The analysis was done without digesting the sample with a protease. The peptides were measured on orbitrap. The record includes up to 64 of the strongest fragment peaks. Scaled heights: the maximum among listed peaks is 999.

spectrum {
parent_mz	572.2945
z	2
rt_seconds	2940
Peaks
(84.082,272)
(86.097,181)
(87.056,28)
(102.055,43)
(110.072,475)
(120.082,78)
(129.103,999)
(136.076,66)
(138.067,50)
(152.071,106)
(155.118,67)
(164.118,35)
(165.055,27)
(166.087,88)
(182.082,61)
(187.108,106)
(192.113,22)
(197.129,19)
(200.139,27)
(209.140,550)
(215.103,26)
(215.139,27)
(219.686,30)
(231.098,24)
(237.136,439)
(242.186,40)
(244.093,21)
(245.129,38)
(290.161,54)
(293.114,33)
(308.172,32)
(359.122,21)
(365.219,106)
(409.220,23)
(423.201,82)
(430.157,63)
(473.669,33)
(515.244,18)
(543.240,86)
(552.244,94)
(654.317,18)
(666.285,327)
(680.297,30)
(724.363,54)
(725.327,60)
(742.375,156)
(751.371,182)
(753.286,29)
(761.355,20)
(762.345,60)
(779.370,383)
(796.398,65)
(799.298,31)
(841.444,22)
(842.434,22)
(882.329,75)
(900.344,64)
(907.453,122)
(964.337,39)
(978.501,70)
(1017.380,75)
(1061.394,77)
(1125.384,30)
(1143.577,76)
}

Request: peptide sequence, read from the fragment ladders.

Precursor: m/z 572.2945; charge: 2+; neutral mass: 1142.574 Da.

b series read N-terminus first; origin at a proton (1.007):
b2 237.136: +236.129 = a gap consistent with H + V
b3 308.172: +71.036 = A
b4 423.201: +115.029 = D
b5 552.244: +129.043 = E
b6 666.285: +114.041 = N
b7 779.370: +113.085 = L/I
b9 978.501: +199.131 = a gap consistent with A + K
From: last b ion; to: whole peptide (MH+ - H2O); difference: 147.07 = F

Sequence with mass gaps: [gap 236.129]ADENL[gap 199.131]F. Read L as L or I.

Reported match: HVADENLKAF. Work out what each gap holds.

Gap 236.129 -> HV (236.127)
Gap 199.131 -> KA (199.132)
Its calculated mass is 1142.572 Da, and the precursor gives 1142.574.

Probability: 99%
Peak labels:
y1 166.087
y3 365.219
b2 237.136
b3 308.172
b4 423.201
b5 552.244
b6 666.285
b7 779.370
b9 978.501
b3-H2O 290.161
b7-H2O 761.355
b7-NH3 762.345
a2 209.140
a7 751.371
precursor 1143.577
int(KA) 200.139
int(LK) 242.186
int(EN) 244.093
int(DEN) 359.122
int(ADEN) 430.157
imm K-NH3 84.082
imm L/I 86.097
imm N 87.056
imm E 102.055
imm H 110.072
imm F 120.082